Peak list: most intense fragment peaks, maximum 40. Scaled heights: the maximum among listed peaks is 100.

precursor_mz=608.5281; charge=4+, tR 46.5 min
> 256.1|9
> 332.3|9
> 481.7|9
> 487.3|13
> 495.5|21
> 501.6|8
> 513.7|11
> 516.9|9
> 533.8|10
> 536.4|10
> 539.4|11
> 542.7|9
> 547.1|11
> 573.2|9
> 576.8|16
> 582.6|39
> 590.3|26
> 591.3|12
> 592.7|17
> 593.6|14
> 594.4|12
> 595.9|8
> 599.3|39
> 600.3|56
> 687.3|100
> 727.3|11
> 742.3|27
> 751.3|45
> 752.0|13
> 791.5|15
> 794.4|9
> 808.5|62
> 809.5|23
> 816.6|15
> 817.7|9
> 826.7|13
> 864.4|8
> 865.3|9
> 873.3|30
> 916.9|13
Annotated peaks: 826.7 is y6; 751.3 is y11²⁺; 808.5 is y12²⁺; 873.3 is y13²⁺; 582.6 is y13³⁺; 487.3 is b4; 600.3 is b5; 816.6 is b7; 536.4 is b13³⁺; 687.3 is y10²⁺ or b6; 817.7 is b7+i
Ranking:
#1 HYADISEDQFDFHSYC(cam)LRK, high
Modifications: carbamidomethylation on C16 | Monoisotopic mass: 2430.0699 Da | Mass error: +5.5 ppm | Matched intensity: 49% | Backbone bonds with an ion: 6 of 18 | Measured neutral mass: 2430.083 Da

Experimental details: Organism: Arabidopsis thaliana. Strep II-tagged NAA10 (in Col-0 background) and HYPK (in hypk-3 mutant background) were expressed in transgenic Arabidopsis, and the tagged proteins were affinity-purified from leaves of six-week-old short-day soil-grown plants to identify interaction partners of the N-terminal acetyltransferase A complex by mass spectrometry. The sample: material: leaf; time: 6 weeks after germination; medium: soil, short-day; extract: Strep-Tactin XT affinity pull-down eluate. The digestion used trypsin. Data were collected with CID fragmentation on Q Exactive HF. Fragments were measured at unit resolution, so match them within 0.5 m/z.